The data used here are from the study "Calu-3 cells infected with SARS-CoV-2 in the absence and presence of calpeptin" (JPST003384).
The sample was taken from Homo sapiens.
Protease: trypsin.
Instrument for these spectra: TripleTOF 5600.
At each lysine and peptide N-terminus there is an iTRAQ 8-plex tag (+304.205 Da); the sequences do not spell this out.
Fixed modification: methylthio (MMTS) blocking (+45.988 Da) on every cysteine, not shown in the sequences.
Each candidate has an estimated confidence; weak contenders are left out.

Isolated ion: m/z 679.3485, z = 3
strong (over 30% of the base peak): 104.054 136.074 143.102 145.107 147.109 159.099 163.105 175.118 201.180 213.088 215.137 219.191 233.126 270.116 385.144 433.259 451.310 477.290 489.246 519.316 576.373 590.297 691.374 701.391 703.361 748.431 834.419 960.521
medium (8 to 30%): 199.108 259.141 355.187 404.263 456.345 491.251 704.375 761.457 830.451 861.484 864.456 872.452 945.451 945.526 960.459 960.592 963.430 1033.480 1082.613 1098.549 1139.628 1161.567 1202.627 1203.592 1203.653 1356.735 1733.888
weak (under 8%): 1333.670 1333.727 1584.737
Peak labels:
  104.05 imm M
  175.12 y1
  477.29 b2
  489.25 y4
  576.37 b3
  590.30 y5
  703.36 y6
  748.43 b5
  834.42 y7
  945.45 y8-H2O
  1202.63 b9
  1333.67 b10
Leading candidate: TAVDGPDLEMLTGQER
Conf.: probable
Modified residues: only the fixed ones
Elemental formula: C78[13C]7H142N23[15N]O31S
Calculated mass: 2035.0199 Da
Precursor mass error: +1.9 ppm
Share of listed intensity explained: 30%
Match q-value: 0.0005
From protein: Peptidyl-prolyl cis-trans isomerase FKBP8 (FKBP8, Q14318)
Residues: 202-217
Observed mass: 2035.024 Da
Stretches of unproven order: T1-A2, D4-G5, P6-E9, G13-E15